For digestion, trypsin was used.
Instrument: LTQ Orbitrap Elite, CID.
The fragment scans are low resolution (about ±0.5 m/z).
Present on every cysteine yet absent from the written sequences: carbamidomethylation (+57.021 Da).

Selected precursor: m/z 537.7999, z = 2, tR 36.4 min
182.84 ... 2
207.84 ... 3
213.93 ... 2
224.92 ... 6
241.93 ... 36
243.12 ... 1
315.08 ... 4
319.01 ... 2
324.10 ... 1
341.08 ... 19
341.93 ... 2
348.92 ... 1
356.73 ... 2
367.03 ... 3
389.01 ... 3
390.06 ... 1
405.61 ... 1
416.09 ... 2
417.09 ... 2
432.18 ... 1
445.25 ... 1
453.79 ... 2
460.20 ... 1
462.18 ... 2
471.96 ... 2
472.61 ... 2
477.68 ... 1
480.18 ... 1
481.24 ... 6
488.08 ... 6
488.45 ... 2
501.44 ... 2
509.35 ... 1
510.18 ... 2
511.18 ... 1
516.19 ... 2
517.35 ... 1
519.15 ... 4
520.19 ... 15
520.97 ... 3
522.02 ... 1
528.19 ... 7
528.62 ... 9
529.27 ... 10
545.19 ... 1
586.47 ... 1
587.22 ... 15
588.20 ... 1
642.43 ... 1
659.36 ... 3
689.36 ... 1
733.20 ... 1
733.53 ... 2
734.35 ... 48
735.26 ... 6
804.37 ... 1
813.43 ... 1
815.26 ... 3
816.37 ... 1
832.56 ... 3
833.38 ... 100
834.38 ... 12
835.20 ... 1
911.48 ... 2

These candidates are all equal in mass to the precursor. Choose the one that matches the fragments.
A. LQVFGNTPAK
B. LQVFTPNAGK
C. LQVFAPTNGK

A fits best. Tally of matched b and y ions: 12 for A, 9 for B and 9 for C.

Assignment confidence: near certain
Peak annotations:
ion	m/z
a2	213.93
b2-NH3	224.92
b2	241.93
y3	315.08
b3	341.08
y8^2	417.09
y9^2	481.24
b4	488.08
b5-NH3	528.19
precursor-H2O^2	528.62
y6	587.22
y6 M+1	588.20
b6	659.36
y7	734.35
y7 M+1	735.26
y8-H2O	815.26
y8	833.38
y8 M+1	834.38
b9-NH3	911.48